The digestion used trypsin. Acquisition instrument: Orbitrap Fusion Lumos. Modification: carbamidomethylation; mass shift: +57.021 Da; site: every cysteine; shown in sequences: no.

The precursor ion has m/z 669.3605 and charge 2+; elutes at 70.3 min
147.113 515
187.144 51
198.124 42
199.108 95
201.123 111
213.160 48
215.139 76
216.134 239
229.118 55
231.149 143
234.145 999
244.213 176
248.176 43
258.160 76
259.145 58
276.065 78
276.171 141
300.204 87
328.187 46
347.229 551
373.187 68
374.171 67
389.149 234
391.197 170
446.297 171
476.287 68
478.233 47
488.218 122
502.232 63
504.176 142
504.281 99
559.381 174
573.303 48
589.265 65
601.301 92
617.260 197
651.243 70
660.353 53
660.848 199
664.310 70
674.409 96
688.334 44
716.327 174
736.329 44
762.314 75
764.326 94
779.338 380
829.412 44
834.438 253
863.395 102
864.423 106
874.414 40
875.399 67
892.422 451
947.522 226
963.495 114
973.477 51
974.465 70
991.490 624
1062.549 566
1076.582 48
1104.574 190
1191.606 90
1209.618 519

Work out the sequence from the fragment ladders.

The precursor ion at m/z 669.3605 carries charge 2+, so its neutral mass is 1336.706 Da.

The y-ion series, read from the C-terminus, with a start of 19.018 (water plus a proton):
y1 147.113: +128.095 = K
y2 234.145: +87.032 = S
y3 347.229: +113.084 = L/I
y4 446.297: +99.068 = V
y5 559.381: +113.084 = L/I
y6 674.409: +115.028 = D
y7 834.438: +160.029 = C(+57.02)
y8 947.522: +113.084 = L/I
y9 1062.549: +115.027 = D
y10 1209.618: +147.069 = F
Between the last y ion and the whole peptide (MH+): 128.10 = K

Starting from a proton (1.007), the b series reads from the N-terminus:
b2 276.171: +275.164 = tentatively F + K, order unknown
b3 391.197: +115.026 = D
b4 504.281: +113.084 = L/I
b5 664.310: +160.029 = C(+57.02)
b6 779.338: +115.028 = D
b7 892.422: +113.084 = L/I
b8 991.490: +99.068 = V
b9 1104.574: +113.084 = L/I
b10 1191.606: +87.032 = S
Remainder from the last b ion to MH+ minus water: 128.10 = K

KFDLCDLVLSK matches; calculated mass 1336.706 Da. Caveat: nothing in these steps tells L from I.

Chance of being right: 0.99
Peak annotations:
  147.113 y1
  201.123 internal LS
  213.160 internal LV
  216.134 y2-H2O
  229.118 internal DL
  234.145 y2
  248.176 a2
  258.160 b2-H2O
  259.145 b2-NH3
  276.065 internal CD
  276.171 b2
  328.187 internal DLV
  347.229 y3
  373.187 b3-H2O
  374.171 b3-NH3
  389.149 internal DLC
  391.197 b3
  446.297 y4
  476.287 a4
  488.218 internal CDLV
  502.232 internal LCDL
  504.176 internal DLCD
  504.281 b4
  559.381 y5
  660.353 precursor-H2O++
  660.848 precursor-NH3++
  664.310 b5
  674.409 y6
  762.314 b6-NH3
  779.338 b6
  834.438 y7
  864.423 a7
  874.414 b7-H2O
  875.399 b7-NH3
  892.422 b7
  947.522 y8
  963.495 a8
  973.477 b8-H2O
  974.465 b8-NH3
  991.490 b8
  1062.549 y9
  1076.582 a9
  1104.574 b9
  1191.606 b10
  1209.618 y10